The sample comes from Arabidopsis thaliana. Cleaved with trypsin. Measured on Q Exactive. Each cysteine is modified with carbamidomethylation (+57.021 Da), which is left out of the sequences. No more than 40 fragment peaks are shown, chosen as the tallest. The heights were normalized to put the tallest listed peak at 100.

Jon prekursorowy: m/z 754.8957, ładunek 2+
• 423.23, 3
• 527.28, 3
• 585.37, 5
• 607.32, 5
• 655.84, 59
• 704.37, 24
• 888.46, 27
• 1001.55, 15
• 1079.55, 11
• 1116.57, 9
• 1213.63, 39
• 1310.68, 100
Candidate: TPPPDLPSMLLDGR, probability 0.90
Chemical formula: C66H109N17O21S | Mass error: +4.2 ppm | Intensity explained: 84% | Backbone bonds with an ion: 5 of 13 | Observed mass: 1507.777 Da | Residues whose order the peaks leave open: T1-P2, P7-R14
Fragment matches: {"y12": 1310.68, "y12(2+)": 655.84, "y11": 1213.63, "y8": 888.46, "y9": 1001.55, "y10": 1116.57, "y11(2+)": 607.32}